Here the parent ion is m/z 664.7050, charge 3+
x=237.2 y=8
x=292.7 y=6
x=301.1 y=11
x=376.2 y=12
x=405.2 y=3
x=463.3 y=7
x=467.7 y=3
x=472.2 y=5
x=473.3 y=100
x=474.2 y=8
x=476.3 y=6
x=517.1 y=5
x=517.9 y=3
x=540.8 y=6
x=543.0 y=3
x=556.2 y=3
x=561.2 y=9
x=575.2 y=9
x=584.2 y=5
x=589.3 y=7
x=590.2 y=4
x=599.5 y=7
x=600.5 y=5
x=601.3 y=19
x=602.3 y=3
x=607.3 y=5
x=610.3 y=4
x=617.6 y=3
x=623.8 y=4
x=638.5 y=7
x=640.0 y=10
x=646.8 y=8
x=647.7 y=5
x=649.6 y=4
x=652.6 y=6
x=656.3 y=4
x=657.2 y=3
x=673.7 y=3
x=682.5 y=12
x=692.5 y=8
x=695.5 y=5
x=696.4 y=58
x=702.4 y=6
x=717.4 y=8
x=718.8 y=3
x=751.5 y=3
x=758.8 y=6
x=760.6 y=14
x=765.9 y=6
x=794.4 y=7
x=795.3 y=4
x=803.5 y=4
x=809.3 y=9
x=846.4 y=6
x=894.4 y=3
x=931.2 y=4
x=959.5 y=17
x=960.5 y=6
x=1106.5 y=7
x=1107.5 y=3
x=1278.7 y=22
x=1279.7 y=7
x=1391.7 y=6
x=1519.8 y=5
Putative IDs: {"YGALALQEIFDGIQPK[+229.1629]": 0.99}
Modified residues: a TMT 6/10/11-plex tag on K16
Formula: C90[13C]4H147N20[15N]O26
Monoisotopic mass: 1991.0931 Da
Error: +0.1 ppm
Matched intensity: 69%
Backbone bonds with an ion: 11 of 15
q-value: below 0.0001
Source protein: Exportin-2 (CSE1L, P55060)
Matched peaks: y2^2+ 237.2, y3^2+ 301.1, y1 376.2, b4 405.2, y2 473.3, y2 isotope 474.2, b5 476.3, a6 561.2, b6 589.3, y3 601.3, y9^2+ 638.5, b12^2+ 640.0, b13^2+ or y4-H2O 696.4, y10^2+ 702.4, b7 717.4, b14-H2O^2+ 751.5, y11^2+ 758.8, b14^2+ 760.6, y12^2+ 794.4, b15^2+ 809.3, b8 846.4, b9 959.5, b9 isotope 960.5, b10 1106.5, b10 isotope 1107.5, b12 1278.7, b12 isotope 1279.7, b13 1391.7, b14 1519.8

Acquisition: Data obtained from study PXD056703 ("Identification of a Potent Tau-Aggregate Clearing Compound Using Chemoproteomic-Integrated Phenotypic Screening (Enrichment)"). Sample source (organism): Homo sapiens. Experimental condition: strain: SH-SY5Y; material: cell lysate; extract: streptavidin enrichment of probe-labelled proteins. The protease used was trypsin. Acquisition details: instrument Orbitrap Fusion Lumos, fragmentation CID. Expect fragment mass errors of up to 0.5 m/z.